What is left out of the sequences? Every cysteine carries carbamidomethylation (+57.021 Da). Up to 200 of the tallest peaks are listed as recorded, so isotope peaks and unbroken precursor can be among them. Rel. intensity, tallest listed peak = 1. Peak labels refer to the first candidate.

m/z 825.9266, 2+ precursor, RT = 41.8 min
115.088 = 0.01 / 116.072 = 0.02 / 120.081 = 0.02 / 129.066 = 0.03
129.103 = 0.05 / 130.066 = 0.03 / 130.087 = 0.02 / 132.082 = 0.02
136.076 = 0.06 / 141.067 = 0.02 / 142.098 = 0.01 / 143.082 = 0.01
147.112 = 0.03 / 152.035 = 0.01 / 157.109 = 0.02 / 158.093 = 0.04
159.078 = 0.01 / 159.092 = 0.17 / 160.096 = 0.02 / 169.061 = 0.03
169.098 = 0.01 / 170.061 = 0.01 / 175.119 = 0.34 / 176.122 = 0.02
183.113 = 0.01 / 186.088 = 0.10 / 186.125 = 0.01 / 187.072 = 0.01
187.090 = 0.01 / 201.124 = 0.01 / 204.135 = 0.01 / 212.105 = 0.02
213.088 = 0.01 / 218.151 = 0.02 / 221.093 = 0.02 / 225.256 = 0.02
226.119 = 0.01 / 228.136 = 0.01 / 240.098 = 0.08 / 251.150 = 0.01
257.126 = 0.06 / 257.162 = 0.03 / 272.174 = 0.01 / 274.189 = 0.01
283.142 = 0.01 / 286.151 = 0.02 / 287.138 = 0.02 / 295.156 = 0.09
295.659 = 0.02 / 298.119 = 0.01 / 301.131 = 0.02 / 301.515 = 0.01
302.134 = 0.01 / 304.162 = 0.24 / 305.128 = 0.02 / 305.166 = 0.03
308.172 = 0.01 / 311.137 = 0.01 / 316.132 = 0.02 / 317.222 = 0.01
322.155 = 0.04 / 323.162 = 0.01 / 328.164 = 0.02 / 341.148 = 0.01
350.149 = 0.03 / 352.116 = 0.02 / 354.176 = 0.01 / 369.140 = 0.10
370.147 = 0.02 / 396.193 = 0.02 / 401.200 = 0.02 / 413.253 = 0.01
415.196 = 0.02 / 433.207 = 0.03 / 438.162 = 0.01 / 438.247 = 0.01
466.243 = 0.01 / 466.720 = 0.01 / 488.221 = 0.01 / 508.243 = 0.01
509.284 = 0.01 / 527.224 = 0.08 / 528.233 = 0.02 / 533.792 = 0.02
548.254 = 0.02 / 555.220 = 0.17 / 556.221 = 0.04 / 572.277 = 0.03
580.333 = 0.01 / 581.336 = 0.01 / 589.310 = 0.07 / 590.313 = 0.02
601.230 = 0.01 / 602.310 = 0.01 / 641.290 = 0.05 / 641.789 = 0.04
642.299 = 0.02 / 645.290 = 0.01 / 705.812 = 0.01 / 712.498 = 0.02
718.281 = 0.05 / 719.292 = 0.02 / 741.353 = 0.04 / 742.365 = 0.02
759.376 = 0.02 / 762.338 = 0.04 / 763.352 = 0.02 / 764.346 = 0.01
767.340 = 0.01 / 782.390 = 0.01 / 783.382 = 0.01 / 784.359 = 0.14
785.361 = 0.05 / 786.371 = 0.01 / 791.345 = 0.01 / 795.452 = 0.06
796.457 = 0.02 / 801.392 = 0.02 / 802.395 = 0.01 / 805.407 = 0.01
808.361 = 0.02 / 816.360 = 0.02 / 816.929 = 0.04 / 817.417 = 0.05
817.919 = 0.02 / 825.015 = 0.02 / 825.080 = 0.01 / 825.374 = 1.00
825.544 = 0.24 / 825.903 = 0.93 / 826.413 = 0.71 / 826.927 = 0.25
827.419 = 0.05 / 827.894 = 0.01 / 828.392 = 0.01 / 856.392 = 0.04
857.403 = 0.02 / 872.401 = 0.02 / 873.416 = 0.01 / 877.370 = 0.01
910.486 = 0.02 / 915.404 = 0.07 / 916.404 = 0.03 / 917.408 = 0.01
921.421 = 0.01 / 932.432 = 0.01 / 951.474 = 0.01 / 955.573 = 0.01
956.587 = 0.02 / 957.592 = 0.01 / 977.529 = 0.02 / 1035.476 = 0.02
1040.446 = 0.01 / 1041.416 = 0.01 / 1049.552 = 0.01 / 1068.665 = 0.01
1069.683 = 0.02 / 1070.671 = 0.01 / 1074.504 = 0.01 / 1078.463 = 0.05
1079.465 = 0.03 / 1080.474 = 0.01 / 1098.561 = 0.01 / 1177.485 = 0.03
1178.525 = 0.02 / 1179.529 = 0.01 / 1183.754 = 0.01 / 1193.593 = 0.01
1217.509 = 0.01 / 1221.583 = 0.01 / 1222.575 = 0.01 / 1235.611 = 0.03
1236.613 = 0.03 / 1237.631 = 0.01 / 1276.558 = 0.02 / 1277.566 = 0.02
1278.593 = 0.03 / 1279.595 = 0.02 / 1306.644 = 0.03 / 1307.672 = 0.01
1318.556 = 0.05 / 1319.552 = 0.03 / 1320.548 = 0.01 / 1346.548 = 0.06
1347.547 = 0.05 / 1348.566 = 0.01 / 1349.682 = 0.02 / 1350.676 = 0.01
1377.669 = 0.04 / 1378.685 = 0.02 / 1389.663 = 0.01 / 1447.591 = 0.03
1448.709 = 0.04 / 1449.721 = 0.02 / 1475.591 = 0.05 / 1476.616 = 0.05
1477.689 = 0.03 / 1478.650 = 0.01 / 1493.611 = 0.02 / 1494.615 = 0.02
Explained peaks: y1 +R 175.119, y2 +V 274.189, y7 795.452, y8 +D 910.486, y9(2+) +R 533.792, b2 +AN 186.088, b3 +A 257.126, b4 +A 328.164, b8 741.353, b9 +D 856.392, b11 +FA 1074.504, b12 +F 1221.583, b13 +G 1278.593, b14 +V 1377.669, y1-H2O 157.109, y2-NH3 257.162, y4-NH3 413.253, y9-NH3 1049.552, y10-H2O(2+) 589.310, y11-NH3 1235.611, y12-NH3 1306.644, y14-NH3 1448.709, b2-NH3 169.061, b3-NH3 240.098, b4-NH3 311.137, a2 158.093, precursor-H2O(2+) 816.929, precursor-NH3(2+) 817.417, immonium F 120.081, y1+i 176.122, b2+i 187.090, y7+i 796.457, precursor-NH3(2+)+i 817.919, b9+i 857.403, y11-NH3+i 1236.613, b13+i 1279.595, y14-NH3+i 1449.721
Top hit: ANAAAGERDFAFGVVR, 0.99
Chemical formula: C72H111N23O22; Calculated monoisotopic mass: 1649.8274 Da; Precursor mass error: +6.8 ppm; Backbone bonds with an ion: 11 of 15; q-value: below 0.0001; Residues the ladder does not order: A1-N2, A5-E7, F10-A11

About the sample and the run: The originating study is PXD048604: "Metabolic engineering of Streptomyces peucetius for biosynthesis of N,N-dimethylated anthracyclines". Organism of origin: Streptomyces peucetius subsp. caesius. enzyme=trypsin. Instrument: Q Exactive HF, HCD.